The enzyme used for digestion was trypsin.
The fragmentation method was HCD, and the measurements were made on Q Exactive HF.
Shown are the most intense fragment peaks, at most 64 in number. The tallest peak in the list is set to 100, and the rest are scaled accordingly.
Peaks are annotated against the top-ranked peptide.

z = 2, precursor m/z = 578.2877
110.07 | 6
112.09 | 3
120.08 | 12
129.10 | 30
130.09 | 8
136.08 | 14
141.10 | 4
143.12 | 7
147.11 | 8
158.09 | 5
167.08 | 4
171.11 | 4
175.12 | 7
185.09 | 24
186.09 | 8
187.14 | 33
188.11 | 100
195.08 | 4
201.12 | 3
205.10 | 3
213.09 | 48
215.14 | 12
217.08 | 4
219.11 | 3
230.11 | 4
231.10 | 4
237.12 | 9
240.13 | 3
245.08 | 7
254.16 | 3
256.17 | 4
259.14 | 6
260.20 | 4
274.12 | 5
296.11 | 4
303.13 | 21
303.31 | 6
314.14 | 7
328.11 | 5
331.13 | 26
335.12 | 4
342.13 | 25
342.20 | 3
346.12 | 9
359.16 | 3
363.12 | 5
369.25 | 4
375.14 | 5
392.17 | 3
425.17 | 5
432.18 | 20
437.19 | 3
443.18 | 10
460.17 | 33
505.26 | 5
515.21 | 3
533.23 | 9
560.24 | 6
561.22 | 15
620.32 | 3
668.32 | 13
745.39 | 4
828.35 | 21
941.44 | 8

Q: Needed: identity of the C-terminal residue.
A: R (arginine).

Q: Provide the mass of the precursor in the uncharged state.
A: The m/z less the proton mass (1.00728), all multiplied by 2, is 1154.561 Da.

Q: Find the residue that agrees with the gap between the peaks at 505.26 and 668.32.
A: Delta = 163.06; match: tyrosine (Y) (residue mass 163.06).

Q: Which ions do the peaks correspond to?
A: 175.12 -> y1, 392.17 -> y3, 505.26 -> y4, 668.32 -> y5, 828.35 -> y6, 941.44 -> y7, 215.14 -> b2, 158.09 -> y1-NH3, 375.14 -> y3-NH3, 187.14 -> a2, 112.09 -> imm. R-NH3, 136.08 -> imm. Y

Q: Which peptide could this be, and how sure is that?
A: {"TLIC[Carbamidomethyl]YIC[Carbamidomethyl]GR": "99%"}

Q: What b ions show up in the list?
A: b2.

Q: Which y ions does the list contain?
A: y1, y3, y4, y5, y6 and y7.

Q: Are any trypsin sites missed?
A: Missed sites: 0.

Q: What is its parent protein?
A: Zinc finger protein 474 (Znf474, Q6V5K9), residues 218 to 226.